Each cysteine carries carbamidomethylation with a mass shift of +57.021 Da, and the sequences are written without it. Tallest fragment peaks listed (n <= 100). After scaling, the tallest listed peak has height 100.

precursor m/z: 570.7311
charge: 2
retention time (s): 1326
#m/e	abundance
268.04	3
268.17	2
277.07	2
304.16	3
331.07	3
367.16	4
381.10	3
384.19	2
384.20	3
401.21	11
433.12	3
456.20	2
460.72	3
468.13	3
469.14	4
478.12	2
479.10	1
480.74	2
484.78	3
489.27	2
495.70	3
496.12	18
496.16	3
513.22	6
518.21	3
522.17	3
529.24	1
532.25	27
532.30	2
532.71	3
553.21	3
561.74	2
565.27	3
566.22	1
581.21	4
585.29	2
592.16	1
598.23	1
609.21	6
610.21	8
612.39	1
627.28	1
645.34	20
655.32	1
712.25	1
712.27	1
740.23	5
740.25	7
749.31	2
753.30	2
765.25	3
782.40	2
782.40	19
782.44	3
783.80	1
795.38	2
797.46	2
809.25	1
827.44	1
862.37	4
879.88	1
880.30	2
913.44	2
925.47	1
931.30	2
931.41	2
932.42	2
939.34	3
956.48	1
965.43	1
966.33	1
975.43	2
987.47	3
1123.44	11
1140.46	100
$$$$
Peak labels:
- y2, 304.16
- a2, 331.07
- y3-NH3, 384.19
- y3, 401.21
- a3, 468.13
- b3-H2O, 478.12
- b3, 496.12
- y7²⁺, 513.22
- y4, 532.25
- a4, 581.21
- b4, 609.21
- y5, 645.34
- b5, 740.25
- y6, 782.40
- b7, 966.33
- precursor, 1140.46
Candidate: DY(ph)HLMPER
P(correct): 99%
Competing matches: none
Modified residues: phosphorylation on Y2 | Intensity explained: 57% | Source protein: Kelch-like protein 18 (KLHL18, O94889) | Observed mass: 1139.448 Da | Order not fixed by the main ion series: none

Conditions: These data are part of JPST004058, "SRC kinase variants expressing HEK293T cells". Sample from Homo sapiens. Sample details: strain: HEK293T; material: cell lysate; extract: TiO2 phosphopeptide enrichment. The protein sample was treated with trypsin for digestion.